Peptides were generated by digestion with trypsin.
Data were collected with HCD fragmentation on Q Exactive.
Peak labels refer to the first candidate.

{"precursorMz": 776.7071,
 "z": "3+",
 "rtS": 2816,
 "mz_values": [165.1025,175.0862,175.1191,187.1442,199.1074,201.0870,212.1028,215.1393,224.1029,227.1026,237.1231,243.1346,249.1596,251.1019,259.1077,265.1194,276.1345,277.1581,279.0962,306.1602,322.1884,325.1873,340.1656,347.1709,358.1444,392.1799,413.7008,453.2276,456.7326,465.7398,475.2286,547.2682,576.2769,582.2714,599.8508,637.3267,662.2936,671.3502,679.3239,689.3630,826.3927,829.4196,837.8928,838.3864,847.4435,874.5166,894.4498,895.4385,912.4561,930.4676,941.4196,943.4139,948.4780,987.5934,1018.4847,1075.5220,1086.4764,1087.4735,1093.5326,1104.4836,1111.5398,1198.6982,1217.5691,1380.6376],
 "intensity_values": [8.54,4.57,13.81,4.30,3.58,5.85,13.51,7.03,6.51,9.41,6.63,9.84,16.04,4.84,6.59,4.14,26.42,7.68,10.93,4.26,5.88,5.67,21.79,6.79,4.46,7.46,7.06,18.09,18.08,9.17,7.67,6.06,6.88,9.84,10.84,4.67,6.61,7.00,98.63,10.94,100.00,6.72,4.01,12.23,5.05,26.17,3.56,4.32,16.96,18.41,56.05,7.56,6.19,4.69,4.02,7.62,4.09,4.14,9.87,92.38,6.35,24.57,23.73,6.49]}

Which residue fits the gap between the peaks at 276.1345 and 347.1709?
The spacing comes out at 71.0364. That corresponds to alanine (A), residue mass 71.0371.

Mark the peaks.
y1 (175.1191), y2 (322.1884), y3 (453.2276), y4 (582.2714), y5 (679.3239), y5²⁺ (340.1656), y6 (826.3927), y6²⁺ (413.7008), y7 (941.4196), y8 (1104.4836), y9 (1217.5691), y10 (1380.6376), b2 (276.1345), b3 (347.1709), b4 (475.2286), b5 (576.2769), b6 (689.3630), b9 (948.4780), b10 (1111.5398), y5-NH3 (662.2936), y8-H2O (1086.4764), y17-NH3²⁺ (1018.4847), b2-NH3 (259.1077), b6-H2O (671.3502), b8-H2O (829.4196), b9-H2O (930.4676), b10-H2O (1093.5326), internal TL-CO (187.1442), internal PE-CO (199.1074), internal TL (215.1393), internal PE (227.1026), internal TY-CO (237.1231), internal YD-CO (251.1019), internal TY (265.1194), internal YD (279.0962), internal PEM (358.1444), internal IYD (392.1799), y8-H2O isotope (1087.4735)

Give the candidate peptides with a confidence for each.
* FQAQTLGTTYIYDFPEMFR	99%

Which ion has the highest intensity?
m/z 826.3927 is identified as y6, representing the last 6 residues (FPEMFR), charge 1+.

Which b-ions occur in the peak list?
b2, b3, b4, b5, b6, b9 and b10.